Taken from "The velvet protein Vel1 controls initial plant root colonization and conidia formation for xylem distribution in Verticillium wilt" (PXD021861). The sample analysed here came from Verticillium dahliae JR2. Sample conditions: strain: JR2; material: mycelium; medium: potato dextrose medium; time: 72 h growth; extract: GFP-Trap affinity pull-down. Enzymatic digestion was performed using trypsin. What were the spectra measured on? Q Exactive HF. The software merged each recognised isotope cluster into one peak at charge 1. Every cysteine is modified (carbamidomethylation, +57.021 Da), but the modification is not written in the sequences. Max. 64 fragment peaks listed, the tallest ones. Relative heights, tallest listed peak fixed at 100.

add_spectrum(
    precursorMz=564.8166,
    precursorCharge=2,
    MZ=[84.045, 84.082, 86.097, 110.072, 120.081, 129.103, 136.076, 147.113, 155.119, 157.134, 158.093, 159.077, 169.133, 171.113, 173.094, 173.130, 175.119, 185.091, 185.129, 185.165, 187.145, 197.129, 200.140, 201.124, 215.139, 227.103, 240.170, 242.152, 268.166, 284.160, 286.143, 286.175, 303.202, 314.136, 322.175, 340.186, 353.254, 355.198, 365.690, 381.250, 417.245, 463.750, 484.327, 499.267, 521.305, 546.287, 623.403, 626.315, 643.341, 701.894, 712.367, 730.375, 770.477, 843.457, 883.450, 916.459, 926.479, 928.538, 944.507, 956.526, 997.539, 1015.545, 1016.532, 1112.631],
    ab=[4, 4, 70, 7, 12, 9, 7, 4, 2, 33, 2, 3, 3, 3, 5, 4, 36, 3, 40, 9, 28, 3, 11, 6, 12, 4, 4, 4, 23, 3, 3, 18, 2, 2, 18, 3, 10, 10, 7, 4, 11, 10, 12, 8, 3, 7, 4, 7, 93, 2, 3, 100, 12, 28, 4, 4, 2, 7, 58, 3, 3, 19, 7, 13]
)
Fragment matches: {"immonium E-H2O": 84.045, "immonium L/I": 86.097, "a2": 157.134, "y1-NH3": 158.093, "internal-AT": 173.094, "internal-LS-CO": 173.130, "y1": 175.119, "internal-SP": 185.091, "b2": 185.129, "internal-TL-CO": 187.145, "internal-TL-H2O": 197.129, "internal-LS": 201.124, "internal-TL": 215.139, "internal-PE": 227.103, "b3-H2O": 268.166, "b3": 286.175, "internal-SPE": 314.136, "y5(2+)": 322.175, "internal-PEI": 340.186, "y6(2+)": 365.690, "b4-H2O": 381.250, "y3": 417.245, "y8-H2O(2+)": 463.750, "y9-H2O(2+)": 499.267, "y4": 546.287, "y5-NH3": 626.315, "y5": 643.341, "y6-H2O": 712.367, "y6": 730.375, "y7": 843.457, "y8": 944.507, "y9-H2O": 997.539, "y9": 1015.545}
Candidate peptides:
- IATLSPEIER - 99%
Modifications: none
Monoisotopic mass: 1127.6186 Da
Backbone bonds with an ion: 8 of 9
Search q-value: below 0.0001
Residues whose order the peaks leave open: I8-E9